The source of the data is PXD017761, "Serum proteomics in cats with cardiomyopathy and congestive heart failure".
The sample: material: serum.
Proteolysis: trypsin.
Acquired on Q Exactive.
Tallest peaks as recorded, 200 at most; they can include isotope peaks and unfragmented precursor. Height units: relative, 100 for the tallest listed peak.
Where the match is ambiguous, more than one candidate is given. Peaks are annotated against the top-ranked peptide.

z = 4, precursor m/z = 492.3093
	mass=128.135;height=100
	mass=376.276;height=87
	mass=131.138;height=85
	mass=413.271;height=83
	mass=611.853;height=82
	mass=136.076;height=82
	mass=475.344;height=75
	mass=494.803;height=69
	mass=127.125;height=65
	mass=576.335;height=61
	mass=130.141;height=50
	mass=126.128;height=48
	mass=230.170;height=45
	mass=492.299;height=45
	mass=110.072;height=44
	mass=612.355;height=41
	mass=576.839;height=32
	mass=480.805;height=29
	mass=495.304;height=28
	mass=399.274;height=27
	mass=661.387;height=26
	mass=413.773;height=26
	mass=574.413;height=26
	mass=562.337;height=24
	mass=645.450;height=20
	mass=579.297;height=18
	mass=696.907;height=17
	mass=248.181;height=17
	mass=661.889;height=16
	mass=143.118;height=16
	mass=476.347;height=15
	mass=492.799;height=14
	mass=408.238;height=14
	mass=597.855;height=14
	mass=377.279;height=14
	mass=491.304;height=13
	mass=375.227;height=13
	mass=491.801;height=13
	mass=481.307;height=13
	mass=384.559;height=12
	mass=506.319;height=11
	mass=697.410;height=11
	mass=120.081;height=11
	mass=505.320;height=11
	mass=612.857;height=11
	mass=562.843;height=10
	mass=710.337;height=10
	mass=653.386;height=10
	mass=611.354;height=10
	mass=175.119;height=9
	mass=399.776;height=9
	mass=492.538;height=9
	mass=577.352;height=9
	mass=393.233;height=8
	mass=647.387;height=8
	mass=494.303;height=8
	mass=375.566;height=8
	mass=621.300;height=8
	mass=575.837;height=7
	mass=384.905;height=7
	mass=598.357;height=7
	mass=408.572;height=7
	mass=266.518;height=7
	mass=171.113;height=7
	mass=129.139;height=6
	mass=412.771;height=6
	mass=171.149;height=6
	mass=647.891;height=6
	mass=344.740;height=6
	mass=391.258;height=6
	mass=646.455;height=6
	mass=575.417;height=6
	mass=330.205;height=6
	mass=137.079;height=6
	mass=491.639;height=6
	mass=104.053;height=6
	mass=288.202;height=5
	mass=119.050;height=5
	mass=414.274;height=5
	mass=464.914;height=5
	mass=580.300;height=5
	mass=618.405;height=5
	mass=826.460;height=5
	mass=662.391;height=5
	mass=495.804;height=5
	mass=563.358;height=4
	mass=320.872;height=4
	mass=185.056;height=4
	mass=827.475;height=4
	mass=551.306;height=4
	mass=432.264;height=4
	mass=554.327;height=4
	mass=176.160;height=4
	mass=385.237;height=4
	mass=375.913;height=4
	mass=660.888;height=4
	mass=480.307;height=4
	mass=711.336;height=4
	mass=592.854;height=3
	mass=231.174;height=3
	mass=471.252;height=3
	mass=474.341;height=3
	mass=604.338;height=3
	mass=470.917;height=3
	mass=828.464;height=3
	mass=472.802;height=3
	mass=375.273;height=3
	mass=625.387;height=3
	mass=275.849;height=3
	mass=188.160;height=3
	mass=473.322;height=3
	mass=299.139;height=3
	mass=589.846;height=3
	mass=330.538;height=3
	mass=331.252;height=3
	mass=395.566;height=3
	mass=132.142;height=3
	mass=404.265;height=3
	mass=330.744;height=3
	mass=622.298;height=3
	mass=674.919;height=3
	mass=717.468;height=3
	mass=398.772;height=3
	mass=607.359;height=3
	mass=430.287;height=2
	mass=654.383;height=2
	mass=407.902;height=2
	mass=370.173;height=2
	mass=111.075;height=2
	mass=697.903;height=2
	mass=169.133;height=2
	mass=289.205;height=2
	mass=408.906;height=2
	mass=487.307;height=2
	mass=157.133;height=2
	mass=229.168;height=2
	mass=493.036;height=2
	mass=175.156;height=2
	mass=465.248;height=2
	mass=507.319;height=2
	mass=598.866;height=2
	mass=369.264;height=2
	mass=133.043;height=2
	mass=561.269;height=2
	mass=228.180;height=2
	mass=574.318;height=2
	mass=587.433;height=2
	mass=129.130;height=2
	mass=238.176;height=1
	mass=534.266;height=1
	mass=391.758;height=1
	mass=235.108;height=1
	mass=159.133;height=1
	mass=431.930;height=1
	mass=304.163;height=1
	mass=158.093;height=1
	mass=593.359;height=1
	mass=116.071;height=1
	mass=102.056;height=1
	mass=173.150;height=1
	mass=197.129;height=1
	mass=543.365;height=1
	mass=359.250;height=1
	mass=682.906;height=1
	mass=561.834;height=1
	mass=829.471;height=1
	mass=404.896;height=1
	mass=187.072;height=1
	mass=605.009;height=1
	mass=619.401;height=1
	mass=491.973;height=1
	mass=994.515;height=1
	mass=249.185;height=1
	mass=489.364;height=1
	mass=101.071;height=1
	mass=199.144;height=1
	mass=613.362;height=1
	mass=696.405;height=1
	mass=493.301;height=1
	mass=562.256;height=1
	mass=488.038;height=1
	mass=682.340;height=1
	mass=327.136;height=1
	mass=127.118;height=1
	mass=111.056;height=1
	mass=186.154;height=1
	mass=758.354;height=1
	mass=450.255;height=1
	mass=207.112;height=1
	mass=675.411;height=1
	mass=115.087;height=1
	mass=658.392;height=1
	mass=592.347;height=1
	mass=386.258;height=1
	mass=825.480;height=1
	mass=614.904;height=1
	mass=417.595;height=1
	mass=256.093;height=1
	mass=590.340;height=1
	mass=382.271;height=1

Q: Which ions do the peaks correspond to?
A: 110.072 [immonium H], 111.075 [immonium H iso1], 126.128 [reporter ion], 127.125 [reporter ion], 128.135 [reporter ion], 129.130 [reporter ion], 129.139 [reporter ion], 130.141 [reporter ion], 131.138 [reporter ion], 132.142 [reporter ion iso1], 136.076 [immonium Y], 137.079 [immonium Y iso1], 143.118 [int. AV-CO], 171.113 [int. AV], 171.149 [int. VV-CO], 199.144 [int. VV], 207.112 [int. YA-CO], 230.170 [whole tag], 231.174 [whole tag iso1], 235.108 [int. YA], 238.176 [y2++], 275.849 [b3+++], 299.139 [int. YY-CO], 327.136 [int. YY], 330.205 [b4+++], 330.538 [b4+++ iso1], 344.740 [b2++], 359.250 [y1-NH3], 376.276 [y1], 377.279 [y1 iso1], 384.559 [b5+++], 404.265 [b3-H2O++], 408.238 [b6+++], 408.572 [b6+++ iso1], 408.906 [b6+++ iso2], 413.271 [b3++], 413.773 [b3++ iso1], 414.274 [b3++ iso2], 475.344 [y2], 476.347 [y2 iso1], 494.803 [b4++], 495.304 [b4++ iso1], 495.804 [b4++ iso2], 574.413 [y3], 575.417 [y3 iso1], 576.335 [b5++], 576.839 [b5++ iso1], 587.433 [b1], 611.853 [b6++], 612.355 [b6++ iso1], 612.857 [b6++ iso2], 613.362 [b6++ iso3], 645.450 [y4], 646.455 [y4 iso1], 661.387 [b7++], 661.889 [b7++ iso1], 662.391 [b7++ iso2], 696.907 [b8++], 697.410 [b8++ iso1]

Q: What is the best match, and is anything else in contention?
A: (tmt)-K(tmt)THYYAVAVVK(tmt)
Confidence: 99%

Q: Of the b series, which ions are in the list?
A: b1, b2, b3, b4, b5, b6, b7 and b8.